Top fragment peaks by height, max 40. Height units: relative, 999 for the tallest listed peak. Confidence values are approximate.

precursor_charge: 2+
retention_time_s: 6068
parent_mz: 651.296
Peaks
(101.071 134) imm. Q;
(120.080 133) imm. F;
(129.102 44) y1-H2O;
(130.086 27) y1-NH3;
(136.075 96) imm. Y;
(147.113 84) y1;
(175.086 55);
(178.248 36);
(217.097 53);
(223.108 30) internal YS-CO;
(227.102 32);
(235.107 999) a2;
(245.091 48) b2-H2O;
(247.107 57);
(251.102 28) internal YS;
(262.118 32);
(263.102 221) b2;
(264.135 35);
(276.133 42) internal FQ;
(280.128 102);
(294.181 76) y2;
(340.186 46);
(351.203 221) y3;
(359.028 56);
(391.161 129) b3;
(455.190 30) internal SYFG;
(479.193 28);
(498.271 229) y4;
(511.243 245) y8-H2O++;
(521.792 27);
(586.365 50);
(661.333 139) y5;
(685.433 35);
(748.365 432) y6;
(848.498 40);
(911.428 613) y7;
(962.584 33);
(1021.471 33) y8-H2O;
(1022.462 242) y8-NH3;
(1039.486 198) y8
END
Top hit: DFQYSYFGFK
Probability correct: 99%
Lower-ranked matches: -
Modifications: none
Calculated mass: 1300.5764 Da
Cleavages seen: 8 of 9
Measured neutral mass: 1300.577 Da

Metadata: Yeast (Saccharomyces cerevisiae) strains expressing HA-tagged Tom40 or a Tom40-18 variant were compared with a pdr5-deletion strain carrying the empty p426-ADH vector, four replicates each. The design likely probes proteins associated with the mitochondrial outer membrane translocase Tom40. Conditions of this sample: organism: Saccharomyces cerevisiae. Digestion was done with trypsin. Precursor fragmentation: HCD.